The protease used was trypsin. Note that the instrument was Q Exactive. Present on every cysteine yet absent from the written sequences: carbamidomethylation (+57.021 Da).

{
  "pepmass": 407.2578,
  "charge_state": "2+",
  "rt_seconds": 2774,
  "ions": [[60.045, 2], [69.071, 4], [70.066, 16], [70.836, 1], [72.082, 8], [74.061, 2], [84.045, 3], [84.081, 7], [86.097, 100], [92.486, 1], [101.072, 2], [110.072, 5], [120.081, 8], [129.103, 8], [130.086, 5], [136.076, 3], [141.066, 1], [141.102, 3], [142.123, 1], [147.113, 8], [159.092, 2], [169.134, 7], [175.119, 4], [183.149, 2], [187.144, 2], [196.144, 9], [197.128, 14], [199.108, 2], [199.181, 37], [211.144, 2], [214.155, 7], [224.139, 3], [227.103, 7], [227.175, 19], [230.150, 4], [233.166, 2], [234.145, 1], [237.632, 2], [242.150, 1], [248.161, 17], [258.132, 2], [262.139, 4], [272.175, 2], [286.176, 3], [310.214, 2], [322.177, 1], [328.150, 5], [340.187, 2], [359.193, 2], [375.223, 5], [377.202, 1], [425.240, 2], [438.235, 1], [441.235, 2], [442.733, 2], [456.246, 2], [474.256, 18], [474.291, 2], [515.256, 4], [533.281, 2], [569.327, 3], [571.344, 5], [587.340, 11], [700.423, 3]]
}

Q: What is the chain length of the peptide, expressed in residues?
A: It contains 7 residues.

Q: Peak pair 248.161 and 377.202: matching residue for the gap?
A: The residue matching the gap of 129.041 is glutamate (E), residue mass 129.043.

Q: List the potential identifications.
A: ILLPETK
ID confidence: almost certain

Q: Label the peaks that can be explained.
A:
| m/z | ion |
|---|---|
| 70.066 | imm. P |
| 74.061 | imm. T |
| 84.045 | imm. E-H2O |
| 84.081 | imm. K-NH3 |
| 86.097 | imm. L/I |
| 129.103 | y1-H2O |
| 130.086 | y1-NH3 |
| 147.113 | y1 |
| 183.149 | internal-LP-CO |
| 199.108 | internal-PE-CO |
| 199.181 | a2 |
| 211.144 | internal-LP |
| 227.103 | internal-PE |
| 227.175 | b2 |
| 230.150 | y2-H2O |
| 237.632 | y4++ |
| 248.161 | y2 |
| 322.177 | internal-LPE-H2O |
| 328.150 | internal-PET |
| 340.187 | internal-LPE |
| 359.193 | y3-H2O |
| 377.202 | y3 |
| 441.235 | internal-LPET |
| 456.246 | y4-H2O |
| 474.256 | y4 |
| 569.327 | y5-H2O |
| 587.340 | y5 |
| 700.423 | y6 |